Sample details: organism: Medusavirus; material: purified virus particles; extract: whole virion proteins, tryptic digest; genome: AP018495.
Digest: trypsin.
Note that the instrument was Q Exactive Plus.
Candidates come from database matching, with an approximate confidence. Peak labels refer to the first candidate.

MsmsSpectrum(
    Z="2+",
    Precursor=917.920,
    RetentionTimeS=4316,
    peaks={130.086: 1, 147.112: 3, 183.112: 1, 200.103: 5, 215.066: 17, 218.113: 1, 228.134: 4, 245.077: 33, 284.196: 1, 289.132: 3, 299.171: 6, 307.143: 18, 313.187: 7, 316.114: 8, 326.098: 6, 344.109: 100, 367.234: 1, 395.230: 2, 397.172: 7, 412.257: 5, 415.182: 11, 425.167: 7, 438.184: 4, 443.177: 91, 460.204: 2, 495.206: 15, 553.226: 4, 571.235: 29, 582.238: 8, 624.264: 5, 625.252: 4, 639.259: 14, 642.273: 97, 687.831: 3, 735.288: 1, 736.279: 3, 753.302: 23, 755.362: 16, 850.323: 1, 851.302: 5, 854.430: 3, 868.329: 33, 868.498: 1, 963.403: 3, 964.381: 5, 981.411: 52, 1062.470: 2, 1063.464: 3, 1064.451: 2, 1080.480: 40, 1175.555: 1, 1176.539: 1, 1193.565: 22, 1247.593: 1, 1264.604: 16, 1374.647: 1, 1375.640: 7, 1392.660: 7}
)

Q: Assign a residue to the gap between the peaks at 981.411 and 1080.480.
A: Gap of 99.069 observed, consistent with residue mass 99.068 for valine (V).

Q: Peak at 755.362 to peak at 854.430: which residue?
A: For a gap of 99.068, the match is valine (V), with residue mass 99.068.

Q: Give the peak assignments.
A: 147.112 is y1 +K, 307.143 is y2 +C[+57.0215], 438.184 is y3 +M, 495.206 is y4 +G, 582.238 is y5 +S, 639.259 is y6 +G, 753.302 is y7 +N, 868.329 is y8 +D, 981.411 is y9 +I, 1080.480 is y10 +V, 1193.565 is y11 +L, 1264.604 is y12 +A, 1392.660 is y13 +Q, 215.066 is b2 +[+42.0106]-GD, 344.109 is b3 +E, 443.177 is b4 +V, 571.235 is b5 +Q, 642.273 is b6 +A, 755.362 is b7 +L, 854.430 is b8 +V, 130.086 is y1-NH3, 289.132 is y2-H2O, 735.288 is y7-H2O, 736.279 is y7-NH3, 850.323 is y8-H2O, 851.302 is y8-NH3, 963.403 is y9-H2O, 964.381 is y9-NH3, 1062.470 is y10-H2O, 1063.464 is y10-NH3, 1175.555 is y11-H2O, 1176.539 is y11-NH3, 1374.647 is y13-H2O, 1375.640 is y13-NH3, 687.831 is y13-H2O++, 326.098 is b3-H2O, 425.167 is b4-H2O, 553.226 is b5-H2O, 624.264 is b6-H2O, 625.252 is b6-NH3, 316.114 is a3, 415.182 is a4, 200.103 is internal-QA, 228.134 is internal-VQ, 245.077 is internal-DE, 284.196 is internal-ALV, 299.171 is internal-VQA, 313.187 is internal-QAL, 412.257 is internal-VQAL

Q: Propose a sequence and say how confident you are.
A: [+42.0106]-GDEVQALVIDNGSGMC[+57.0215]K, near certain, 99%

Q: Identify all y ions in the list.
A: y1, y2, y3, y4, y5, y6, y7, y8, y9, y10, y11, y12 and y13.